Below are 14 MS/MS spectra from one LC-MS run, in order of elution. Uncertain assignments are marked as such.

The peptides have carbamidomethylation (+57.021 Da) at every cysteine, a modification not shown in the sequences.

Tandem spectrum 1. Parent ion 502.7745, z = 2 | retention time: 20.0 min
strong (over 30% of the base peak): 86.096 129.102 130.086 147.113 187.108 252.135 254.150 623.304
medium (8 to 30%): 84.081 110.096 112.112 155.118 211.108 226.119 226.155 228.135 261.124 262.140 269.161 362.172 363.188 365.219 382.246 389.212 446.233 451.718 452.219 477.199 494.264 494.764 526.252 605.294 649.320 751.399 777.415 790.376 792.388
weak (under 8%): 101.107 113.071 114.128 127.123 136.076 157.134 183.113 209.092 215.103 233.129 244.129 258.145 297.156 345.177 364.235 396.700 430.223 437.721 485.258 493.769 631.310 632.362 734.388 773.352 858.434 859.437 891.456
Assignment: no confident match
Precursor neutral mass: 1003.534 Da

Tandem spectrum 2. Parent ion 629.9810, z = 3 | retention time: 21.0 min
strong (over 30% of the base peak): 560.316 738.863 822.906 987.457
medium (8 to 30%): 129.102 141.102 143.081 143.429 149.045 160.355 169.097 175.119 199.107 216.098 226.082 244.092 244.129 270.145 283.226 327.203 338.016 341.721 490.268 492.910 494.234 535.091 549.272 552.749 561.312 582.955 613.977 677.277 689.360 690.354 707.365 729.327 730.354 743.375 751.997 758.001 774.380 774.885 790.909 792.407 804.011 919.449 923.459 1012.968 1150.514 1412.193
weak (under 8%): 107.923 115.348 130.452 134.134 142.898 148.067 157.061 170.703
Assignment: AATPAPTKYPM[Oxidation]AGE[Methyl]TSHK
Probability: 35%
Precursor neutral mass: 1886.921 Da
Explained peaks: [(743.38, "y7"), (987.46, "y9"), (494.23, "y9^2+"), (1150.51, "y10"), (738.86, "y13^2+"), (774.38, "y14^2+"), (822.91, "y15^2+"), (143.08, "b2"), (244.13, "b3"), (129.10, "y1-18"), (923.46, "y9-64"), (730.35, "y13-17^2+"), (790.91, "y15-64^2+"), (270.15, "ATP internal"), (327.20, "PTK internal"), (490.27, "PTKY internal"), (774.89, "y14^2+ isotope")]

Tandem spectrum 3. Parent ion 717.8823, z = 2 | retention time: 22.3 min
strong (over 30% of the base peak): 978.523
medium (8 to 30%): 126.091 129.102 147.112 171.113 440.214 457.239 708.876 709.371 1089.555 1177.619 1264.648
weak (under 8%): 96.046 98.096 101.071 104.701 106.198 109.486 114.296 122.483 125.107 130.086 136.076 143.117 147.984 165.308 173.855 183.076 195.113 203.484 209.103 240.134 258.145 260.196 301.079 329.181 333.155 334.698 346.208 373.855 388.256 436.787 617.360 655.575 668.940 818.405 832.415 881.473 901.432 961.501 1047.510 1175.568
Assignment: [Acetyl]-KSAQPYTTQQIK
Probability: 90%
Chemical formula: C63H103N17O21
Calculated monoisotopic mass: 1433.7514 Da
Cleavages seen: 9 of 11
Precursor neutral mass: 1433.750 Da
Explained peaks: [(147.11, "y1"), (260.20, "y2"), (388.26, "y3"), (617.36, "y5"), (881.47, "y7"), (978.52, "y8"), (1177.62, "y10"), (1264.65, "y11"), (171.11, "b1"), (258.15, "b2"), (329.18, "b3"), (457.24, "b4"), (818.41, "b7"), (1047.51, "b9"), (1175.57, "b10"), (129.10, "y1-18"), (130.09, "y1-17"), (961.50, "y8-17"), (1089.56, "y9-17"), (240.13, "b2-18"), (440.21, "b4-17"), (901.43, "b8-18"), (143.12, "a1"), (708.88, "p-18^2+"), (709.37, "p-17^2+"), (101.07, "imm Q"), (136.08, "imm Y")]

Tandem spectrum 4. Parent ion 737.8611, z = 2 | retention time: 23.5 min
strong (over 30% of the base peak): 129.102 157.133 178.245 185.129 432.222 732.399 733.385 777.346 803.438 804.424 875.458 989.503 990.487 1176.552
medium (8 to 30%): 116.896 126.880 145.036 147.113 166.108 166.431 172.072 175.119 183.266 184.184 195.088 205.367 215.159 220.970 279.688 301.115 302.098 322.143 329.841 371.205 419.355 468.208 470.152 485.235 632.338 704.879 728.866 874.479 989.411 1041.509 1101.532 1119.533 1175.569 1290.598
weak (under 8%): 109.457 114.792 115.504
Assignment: LANGEDAATTVQQ[Deamidated]R
Probability: 55%
Not ruled out: LANGEDAATTVQ[Deamidated]QR [45%]
From protein: Elongation factor Ts (tsf, A0AAD1BI84)
Precursor neutral mass: 1473.708 Da
Explained peaks (first sequence): [(175.12, "y1"), (432.22, "y3"), (632.34, "y5"), (733.39, "y6"), (804.42, "y7"), (875.46, "y8"), (990.49, "y9"), (1119.53, "y10"), (1176.55, "y11"), (1290.60, "y12"), (185.13, "b2"), (485.24, "b5"), (1101.53, "y10-18"), (468.21, "b5-17"), (157.13, "a2"), (728.87, "p-18^2+"), (172.07, "NG internal"), (301.12, "NGE internal"), (302.10, "GED internal")]

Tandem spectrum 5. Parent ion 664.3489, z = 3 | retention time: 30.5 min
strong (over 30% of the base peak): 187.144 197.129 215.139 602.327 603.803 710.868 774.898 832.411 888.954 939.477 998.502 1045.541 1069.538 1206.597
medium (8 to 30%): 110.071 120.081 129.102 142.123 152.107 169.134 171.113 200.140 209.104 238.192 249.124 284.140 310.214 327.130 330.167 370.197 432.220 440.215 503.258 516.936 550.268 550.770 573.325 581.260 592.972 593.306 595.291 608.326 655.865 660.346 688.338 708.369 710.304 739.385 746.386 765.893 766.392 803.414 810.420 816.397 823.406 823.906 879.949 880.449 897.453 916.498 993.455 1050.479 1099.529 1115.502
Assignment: LTLDGATIHATSAHGLE[Methyl]NR
Probability: 85%
Chemical formula: C84H139N27O29
Calculated monoisotopic mass: 1990.0232 Da
Cleavages seen: 15 of 18
Precursor neutral mass: 1990.025 Da
Explained peaks: [(432.22, "y3"), (602.33, "y5"), (739.39, "y6"), (370.20, "y6^2+"), (810.42, "y7"), (897.45, "y8"), (998.50, "y9"), (1069.54, "y10"), (1206.60, "y11"), (603.80, "y11^2+"), (660.35, "y12^2+"), (710.87, "y13^2+"), (746.39, "y14^2+"), (774.90, "y15^2+"), (832.41, "y16^2+"), (888.95, "y17^2+"), (592.97, "y17^3+"), (939.48, "y18^2+"), (215.14, "b2"), (595.29, "y11-17^2+"), (765.89, "y15-18^2+"), (766.39, "y15-17^2+"), (823.41, "y16-18^2+"), (823.91, "y16-17^2+"), (879.95, "y17-18^2+"), (197.13, "b2-18"), (310.21, "b3-18"), (187.14, "a2"), (171.11, "GL internal"), (209.10, "HA internal"), (330.17, "TLD internal"), (110.07, "imm H"), (593.31, "y17^3+ isotope"), (880.45, "y17-18^2+ isotope")]

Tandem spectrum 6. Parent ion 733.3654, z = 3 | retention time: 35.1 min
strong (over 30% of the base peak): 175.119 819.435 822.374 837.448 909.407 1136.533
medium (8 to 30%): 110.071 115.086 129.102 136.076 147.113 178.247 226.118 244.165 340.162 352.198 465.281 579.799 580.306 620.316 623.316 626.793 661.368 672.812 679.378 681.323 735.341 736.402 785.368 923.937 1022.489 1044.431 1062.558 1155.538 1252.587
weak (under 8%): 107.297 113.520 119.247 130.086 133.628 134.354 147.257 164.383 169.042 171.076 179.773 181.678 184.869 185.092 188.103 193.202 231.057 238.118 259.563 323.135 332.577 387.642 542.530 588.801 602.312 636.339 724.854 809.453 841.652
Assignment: ITHIDVGTPQNLSSDNLW[Dioxidation]R
Probability: 85%
Chemical formula: C94H148N28O33
Calculated monoisotopic mass: 2197.0764 Da
Cleavages seen: 13 of 18
Precursor neutral mass: 2197.074 Da
Explained peaks: [(175.12, "y1"), (620.32, "y4"), (735.34, "y5"), (822.37, "y6"), (909.41, "y7"), (1022.49, "y8"), (1136.53, "y9"), (681.32, "y11^2+"), (352.20, "b3"), (465.28, "b4"), (580.31, "b5"), (679.38, "b6"), (736.40, "b7"), (837.45, "b8"), (1062.56, "b10"), (588.80, "b11^2+"), (672.81, "y11-17^2+"), (661.37, "b6-18"), (819.44, "b8-18"), (579.80, "b11-18^2+"), (636.34, "b12-18^2+"), (809.45, "a8"), (226.12, "PQ internal"), (340.16, "PQN internal"), (110.07, "imm H")]

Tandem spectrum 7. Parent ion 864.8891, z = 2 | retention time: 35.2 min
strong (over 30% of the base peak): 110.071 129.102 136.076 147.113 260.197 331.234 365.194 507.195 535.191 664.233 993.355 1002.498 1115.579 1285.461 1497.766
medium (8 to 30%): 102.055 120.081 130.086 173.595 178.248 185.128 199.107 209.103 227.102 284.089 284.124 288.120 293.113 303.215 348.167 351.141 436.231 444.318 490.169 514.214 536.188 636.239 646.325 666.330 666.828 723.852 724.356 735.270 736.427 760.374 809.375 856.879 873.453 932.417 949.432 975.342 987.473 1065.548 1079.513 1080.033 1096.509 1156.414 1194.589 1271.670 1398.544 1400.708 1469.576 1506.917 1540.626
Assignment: GN[Ammonia-loss]ENHEAEEYEIALK
Probability: 55%
Not ruled out: GNEN[Ammonia-loss]HEAEEYEIALK [15%]
Precursor neutral mass: 1727.764 Da
Explained peaks (first sequence): [(147.11, "y1"), (260.20, "y2"), (331.23, "y3"), (444.32, "y4"), (736.43, "y6"), (1065.55, "y9"), (1194.59, "y10"), (666.33, "y11^2+"), (284.09, "b3"), (535.19, "b5"), (664.23, "b6"), (735.27, "b7"), (993.36, "b9"), (1156.41, "b10"), (1285.46, "b11"), (1398.54, "b12"), (1469.58, "b13"), (129.10, "y1-18"), (130.09, "y1-17"), (975.34, "b9-18"), (507.20, "a5"), (636.24, "a6"), (185.13, "IA internal"), (293.11, "EY internal"), (102.06, "imm E"), (110.07, "imm H"), (136.08, "imm Y"), (666.83, "y11^2+ isotope")]

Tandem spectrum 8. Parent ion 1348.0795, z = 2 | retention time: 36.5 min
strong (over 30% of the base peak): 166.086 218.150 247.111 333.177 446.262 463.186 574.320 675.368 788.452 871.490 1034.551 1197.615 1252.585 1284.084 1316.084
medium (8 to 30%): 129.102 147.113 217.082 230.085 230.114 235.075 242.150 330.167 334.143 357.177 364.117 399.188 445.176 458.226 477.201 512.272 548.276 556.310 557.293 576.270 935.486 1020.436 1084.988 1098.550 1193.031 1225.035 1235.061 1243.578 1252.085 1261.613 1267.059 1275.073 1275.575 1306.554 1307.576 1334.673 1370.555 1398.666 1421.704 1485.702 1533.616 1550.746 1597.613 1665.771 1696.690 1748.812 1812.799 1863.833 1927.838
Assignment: VMSELQDM[Dioxidation]DESHYYM[Oxidation]ITQLDAK
Probability: 45%
Not ruled out: VM[Oxidation]SELQDM[Dioxidation]DESHYYMITQLDAK [30%]; VM[Dioxidation]SELQDMDESHYYM[Oxidation]ITQLDAK [10%]
Precursor neutral mass: 2694.144 Da
Explained peaks (first sequence): [(147.11, "y1"), (218.15, "y2"), (333.18, "y3"), (446.26, "y4"), (574.32, "y5"), (675.37, "y6"), (788.45, "y7"), (935.49, "y8"), (1098.55, "y9"), (1261.61, "y10"), (1398.67, "y11"), (1485.70, "y12"), (1597.61, "b13"), (129.10, "y1-18"), (556.31, "y5-18"), (557.29, "y5-17"), (871.49, "y8-64"), (1034.55, "y9-64"), (1197.62, "y10-64"), (1334.67, "y11-64"), (1421.70, "y12-64"), (1550.75, "y13-64"), (1665.77, "y14-64"), (1316.08, "p-64^2+"), (330.17, "SEL internal"), (357.18, "LQD internal"), (458.23, "SELQ internal")]

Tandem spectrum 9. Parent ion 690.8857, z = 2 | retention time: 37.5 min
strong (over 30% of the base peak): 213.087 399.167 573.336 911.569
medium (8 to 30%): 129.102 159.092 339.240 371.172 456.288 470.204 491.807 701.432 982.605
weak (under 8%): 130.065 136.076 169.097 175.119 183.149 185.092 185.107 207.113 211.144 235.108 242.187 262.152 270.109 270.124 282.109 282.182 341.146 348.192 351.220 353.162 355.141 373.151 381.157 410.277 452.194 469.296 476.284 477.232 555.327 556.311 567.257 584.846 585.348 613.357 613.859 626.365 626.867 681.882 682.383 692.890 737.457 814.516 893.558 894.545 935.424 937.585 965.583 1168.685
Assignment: unknown
Precursor neutral mass: 1379.757 Da

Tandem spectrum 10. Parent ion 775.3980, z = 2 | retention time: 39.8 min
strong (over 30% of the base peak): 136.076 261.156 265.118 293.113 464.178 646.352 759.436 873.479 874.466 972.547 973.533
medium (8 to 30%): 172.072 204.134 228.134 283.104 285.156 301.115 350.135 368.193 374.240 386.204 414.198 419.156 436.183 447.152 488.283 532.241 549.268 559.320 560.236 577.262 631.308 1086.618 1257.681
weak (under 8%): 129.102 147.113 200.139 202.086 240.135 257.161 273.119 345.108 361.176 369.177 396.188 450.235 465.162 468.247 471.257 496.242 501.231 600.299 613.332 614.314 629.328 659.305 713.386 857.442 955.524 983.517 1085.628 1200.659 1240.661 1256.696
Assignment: YEGNIVN[Deamidated]ISANIGGK
Probability: 99%
Chemical formula: C67H108N18O24
Calculated monoisotopic mass: 1548.7784 Da
Cleavages seen: 13 of 14
Precursor neutral mass: 1548.781 Da
Explained peaks: [(147.11, "y1"), (204.13, "y2"), (261.16, "y3"), (374.24, "y4"), (488.28, "y5"), (559.32, "y6"), (646.35, "y7"), (759.44, "y8"), (874.47, "y9"), (973.53, "y10"), (1086.62, "y11"), (1200.66, "y12"), (1257.68, "y13"), (293.11, "b2"), (350.14, "b3"), (464.18, "b4"), (577.26, "b5"), (129.10, "y1-18"), (471.26, "y5-17"), (629.33, "y7-17"), (857.44, "y9-17"), (955.52, "y10-18"), (1240.66, "y13-17"), (447.15, "b4-17"), (560.24, "b5-17"), (659.31, "b6-17"), (265.12, "a2"), (436.18, "a4"), (549.27, "a5"), (172.07, "GN internal"), (200.14, "NI-28 internal"), (228.13, "NI internal"), (273.12, "SAN internal"), (283.10, "EGN-18 internal"), (285.16, "GNI internal"), (301.12, "EGN internal"), (386.20, "ISAN internal"), (414.20, "EGNI internal"), (136.08, "imm Y")]

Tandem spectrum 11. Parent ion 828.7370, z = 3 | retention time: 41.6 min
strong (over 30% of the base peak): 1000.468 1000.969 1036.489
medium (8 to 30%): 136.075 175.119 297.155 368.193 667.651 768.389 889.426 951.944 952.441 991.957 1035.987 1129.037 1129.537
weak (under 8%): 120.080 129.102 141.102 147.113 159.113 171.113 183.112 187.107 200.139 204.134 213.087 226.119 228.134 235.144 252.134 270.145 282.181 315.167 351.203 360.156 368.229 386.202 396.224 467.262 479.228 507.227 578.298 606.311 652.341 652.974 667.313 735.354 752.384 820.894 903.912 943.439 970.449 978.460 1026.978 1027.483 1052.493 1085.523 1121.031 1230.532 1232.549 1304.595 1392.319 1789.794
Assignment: AGVSVAPPTNW[Oxidation]RWYDTVYTER
Probability: 30%
Not ruled out: AGVSVAPPTNWRW[Oxidation]YDTVYTER [5%]
Precursor neutral mass: 2483.189 Da
Explained peaks (first sequence): [(175.12, "y1"), (768.39, "y6"), (1232.55, "y9"), (951.94, "y14^2+"), (1000.47, "y15^2+"), (1035.99, "y16^2+"), (1085.52, "y17^2+"), (1129.04, "y18^2+"), (228.13, "b3"), (315.17, "b4"), (991.96, "y15-17^2+"), (1026.98, "y16-18^2+"), (1027.48, "y16-17^2+"), (297.16, "b4-18"), (396.22, "b5-18"), (467.26, "b6-18"), (200.14, "a3"), (136.08, "imm Y"), (952.44, "y14^2+ isotope"), (1000.97, "y15^2+ isotope"), (1036.49, "y16^2+ isotope"), (1129.54, "y18^2+ isotope")]

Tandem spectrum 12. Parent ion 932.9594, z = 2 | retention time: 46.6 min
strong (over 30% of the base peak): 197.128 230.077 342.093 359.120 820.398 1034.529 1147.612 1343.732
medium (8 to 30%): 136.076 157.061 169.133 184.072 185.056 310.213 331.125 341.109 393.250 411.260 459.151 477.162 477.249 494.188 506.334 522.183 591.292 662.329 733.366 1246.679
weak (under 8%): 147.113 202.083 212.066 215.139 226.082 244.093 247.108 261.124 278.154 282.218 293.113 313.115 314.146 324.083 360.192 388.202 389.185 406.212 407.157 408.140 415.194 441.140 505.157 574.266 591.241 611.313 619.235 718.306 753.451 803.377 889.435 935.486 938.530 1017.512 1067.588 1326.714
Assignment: NN[Deamidated]EYPVITISAANAQMK
Probability: 80%
Not ruled out: N[Deamidated]NEYPVITISAANAQMK [15%]
Precursor neutral mass: 1863.904 Da
Explained peaks (first sequence): [(147.11, "y1"), (278.15, "y2"), (406.21, "y3"), (477.25, "y4"), (591.29, "y5"), (662.33, "y6"), (733.37, "y7"), (820.40, "y8"), (1034.53, "y10"), (1147.61, "y11"), (1246.68, "y12"), (1343.73, "y13"), (230.08, "b2"), (359.12, "b3"), (522.18, "b4"), (619.24, "b5"), (718.31, "b6"), (261.12, "y2-17"), (388.20, "y3-18"), (389.19, "y3-17"), (574.27, "y5-17"), (803.38, "y8-17"), (1017.51, "y10-17"), (1326.71, "y13-17"), (212.07, "b2-18"), (341.11, "b3-18"), (342.09, "b3-17"), (505.16, "b4-17"), (202.08, "a2"), (331.13, "a3"), (494.19, "a4"), (591.24, "a5"), (169.13, "PV-28 internal"), (197.13, "PV internal"), (215.14, "IT internal"), (293.11, "EY internal"), (310.21, "PVI internal"), (314.15, "NAQ internal"), (360.19, "YPV internal"), (408.14, "N[Deamidated]EY internal"), (411.26, "PVIT internal"), (136.08, "imm Y")]

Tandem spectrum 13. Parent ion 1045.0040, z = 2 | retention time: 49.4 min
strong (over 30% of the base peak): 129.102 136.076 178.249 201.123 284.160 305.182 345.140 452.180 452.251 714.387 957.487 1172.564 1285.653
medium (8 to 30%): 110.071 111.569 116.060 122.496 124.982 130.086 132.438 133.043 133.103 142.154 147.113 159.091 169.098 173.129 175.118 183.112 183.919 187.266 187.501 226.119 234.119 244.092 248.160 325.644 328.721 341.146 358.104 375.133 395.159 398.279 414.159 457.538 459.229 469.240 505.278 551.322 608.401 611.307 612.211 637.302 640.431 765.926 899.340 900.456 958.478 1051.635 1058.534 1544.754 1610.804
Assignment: ISTQDMQLNTGWYVFGTK
Probability: 99%
Chemical formula: C94H141N23O29S
Calculated monoisotopic mass: 2087.9986 Da
Cleavages seen: 13 of 17
Precursor neutral mass: 2087.993 Da
Peptide ends: one end was not made by the enzyme
Explained peaks: [(147.11, "y1"), (248.16, "y2"), (305.18, "y3"), (452.25, "y4"), (551.32, "y5"), (714.39, "y6"), (900.46, "y7"), (957.49, "y8"), (1058.53, "y9"), (1172.56, "y10"), (1285.65, "y11"), (1544.75, "y13"), (201.12, "b2"), (129.10, "y1-18"), (130.09, "y1-17"), (183.11, "b2-18"), (284.16, "b3-18"), (173.13, "a2"), (244.09, "QD internal"), (345.14, "TQD internal"), (375.13, "QDM internal"), (136.08, "imm Y"), (159.09, "imm W")]

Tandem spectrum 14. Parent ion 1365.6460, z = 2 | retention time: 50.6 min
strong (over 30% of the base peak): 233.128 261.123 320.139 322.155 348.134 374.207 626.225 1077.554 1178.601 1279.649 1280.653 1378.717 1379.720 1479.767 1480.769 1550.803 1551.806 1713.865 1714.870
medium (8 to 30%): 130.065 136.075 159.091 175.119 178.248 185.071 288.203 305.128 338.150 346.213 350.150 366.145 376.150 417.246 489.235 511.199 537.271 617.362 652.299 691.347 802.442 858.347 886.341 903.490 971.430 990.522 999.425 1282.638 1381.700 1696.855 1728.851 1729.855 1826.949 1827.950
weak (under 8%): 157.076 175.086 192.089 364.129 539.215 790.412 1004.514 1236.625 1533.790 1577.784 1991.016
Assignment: W[Oxidation]YYDPYIYATVTTSSTGQTVELR
Probability: 70%
Precursor neutral mass: 2729.277 Da
Explained peaks: [(175.12, "y1"), (288.20, "y2"), (417.25, "y3"), (617.36, "y5"), (802.44, "y7"), (903.49, "y8"), (990.52, "y9"), (1077.55, "y10"), (1178.60, "y11"), (1279.65, "y12"), (1378.72, "y13"), (1479.77, "y14"), (1550.80, "y15"), (1713.87, "y16"), (1826.95, "y17"), (366.15, "b2"), (348.13, "b2-18"), (511.20, "b3-18"), (626.23, "b4-18"), (886.34, "b6-18"), (999.43, "b7-18"), (175.09, "a1"), (338.15, "a2"), (233.13, "PY-28 internal"), (261.12, "PY internal"), (374.21, "PYI internal"), (376.15, "YDP internal"), (489.24, "DPYI internal"), (537.27, "PYIY internal"), (539.22, "YYDP internal"), (136.08, "imm Y"), (159.09, "imm W"), (1280.65, "y12 isotope"), (1379.72, "y13 isotope"), (1480.77, "y14 isotope"), (1551.81, "y15 isotope"), (1714.87, "y16 isotope"), (1827.95, "y17 isotope")]

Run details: In terms of species, the sample is from Prevotella intermedia ATCC 25611 = DSM 20706. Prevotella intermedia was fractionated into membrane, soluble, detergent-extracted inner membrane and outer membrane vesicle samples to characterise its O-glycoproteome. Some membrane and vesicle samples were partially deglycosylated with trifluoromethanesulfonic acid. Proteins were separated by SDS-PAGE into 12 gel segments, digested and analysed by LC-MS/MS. Sample conditions: strain: ATCC 25611. Proteolysis: trypsin. For these measurements the instrument was Orbitrap Fusion Lumos.